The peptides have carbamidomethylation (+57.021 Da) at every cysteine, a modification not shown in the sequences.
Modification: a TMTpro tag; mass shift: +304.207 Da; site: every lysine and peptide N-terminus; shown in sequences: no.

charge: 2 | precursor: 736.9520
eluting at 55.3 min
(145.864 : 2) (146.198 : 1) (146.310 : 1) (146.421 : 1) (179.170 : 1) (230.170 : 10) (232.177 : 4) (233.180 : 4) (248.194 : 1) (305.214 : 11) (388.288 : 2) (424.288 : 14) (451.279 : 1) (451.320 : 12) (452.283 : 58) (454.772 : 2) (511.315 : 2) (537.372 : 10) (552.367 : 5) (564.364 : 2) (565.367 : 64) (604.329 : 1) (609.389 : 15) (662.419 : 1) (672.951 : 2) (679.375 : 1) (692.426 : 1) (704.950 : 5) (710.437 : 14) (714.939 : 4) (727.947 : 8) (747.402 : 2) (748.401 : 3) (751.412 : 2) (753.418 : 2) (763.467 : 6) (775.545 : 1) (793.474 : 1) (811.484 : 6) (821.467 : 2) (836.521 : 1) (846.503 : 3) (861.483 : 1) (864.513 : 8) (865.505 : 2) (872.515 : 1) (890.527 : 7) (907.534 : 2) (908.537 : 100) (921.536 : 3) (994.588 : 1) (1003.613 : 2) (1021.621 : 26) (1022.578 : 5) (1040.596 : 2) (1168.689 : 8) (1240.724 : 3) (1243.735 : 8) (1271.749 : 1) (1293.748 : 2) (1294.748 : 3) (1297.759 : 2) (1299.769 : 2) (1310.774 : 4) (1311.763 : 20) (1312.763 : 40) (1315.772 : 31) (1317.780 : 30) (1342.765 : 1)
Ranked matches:
  FLPTTGTK 99%
Elemental formula: C56[13C]14H115N11[15N]4O18
Theoretical neutral mass: 1471.8896 Da
Precursor mass error: -0.1 ppm
Protein's organism: Mus musculus
Precursor neutral mass: 1471.889 Da
Order not shown by the fragments: none
Assigned peaks: y1 (451.320); y2 (552.367); y3 (609.389); y4 (710.437); y5 (811.484); y6 (908.537); y6(2+) (454.772); y7 (1021.621); y7(2+) (511.315); b1 (452.283); b2 (565.367); b3 (662.419); b4 (763.467); b5 (864.513); b6 (921.536); b7 (1022.578); y4-H2O (692.426); y5-H2O (793.474); y6-H2O (890.527); y7-H2O (1003.613); b5-H2O (846.503); a1 (424.288); a2 (537.372); a5 (836.521); a7 (994.588); precursor-H2O(2+) (727.947); cleaved tag (305.214)

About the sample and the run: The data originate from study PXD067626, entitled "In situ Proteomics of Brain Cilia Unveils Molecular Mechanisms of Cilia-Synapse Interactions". In terms of species, the sample is from Mus musculus. Proteolysis was carried out with trypsin. Fragmentation | HCD.